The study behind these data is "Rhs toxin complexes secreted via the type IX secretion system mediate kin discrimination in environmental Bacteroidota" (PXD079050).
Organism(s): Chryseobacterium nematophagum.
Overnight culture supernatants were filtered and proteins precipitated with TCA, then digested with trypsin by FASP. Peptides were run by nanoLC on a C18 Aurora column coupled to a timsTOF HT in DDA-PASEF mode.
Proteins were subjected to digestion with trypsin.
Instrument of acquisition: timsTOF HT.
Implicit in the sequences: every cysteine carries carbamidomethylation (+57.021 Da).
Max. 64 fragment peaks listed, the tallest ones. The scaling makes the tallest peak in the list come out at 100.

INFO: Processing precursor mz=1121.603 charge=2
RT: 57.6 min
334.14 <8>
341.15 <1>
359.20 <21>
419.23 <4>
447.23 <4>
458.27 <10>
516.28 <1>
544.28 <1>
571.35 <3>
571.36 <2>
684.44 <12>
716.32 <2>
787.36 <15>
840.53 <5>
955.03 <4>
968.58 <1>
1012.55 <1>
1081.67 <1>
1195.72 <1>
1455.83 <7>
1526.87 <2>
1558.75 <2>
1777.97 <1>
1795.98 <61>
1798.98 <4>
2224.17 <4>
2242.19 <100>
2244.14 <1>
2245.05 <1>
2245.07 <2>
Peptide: AFDLPN[Deamidated]GAPYNLQGVIIVPSR
P(correct): 95%
Theoretical neutral mass: 2241.1794 Da | Intensity explained: 95% | Protein: Uncharacterized protein (D1632_15750, A0A3M7LAF3) | Protein positions: 197-217 | Organism: Chryseobacterium nematophagum | Neutral mass: 2241.191 Da
Marked peaks: 359.20 (y3) | 458.27 (y4) | 571.35 (y5) | 684.44 (y6) | 840.53 (y8) | 968.58 (y9) | 1081.67 (y10) | 1195.72 (y11) | 1455.83 (y13) | 1526.87 (y14) | 1795.98 (y17) | 955.03 (y18^2) | 1012.55 (y19^2) | 334.14 (b3) | 447.23 (b4) | 544.28 (b5) | 716.32 (b7) | 787.36 (b8) | 1558.75 (b15) | 1777.97 (y17-H2O) | 419.23 (a4) | 516.28 (a5) | 2242.19 (p) | 341.15 (int. PN[Deamidated]GA)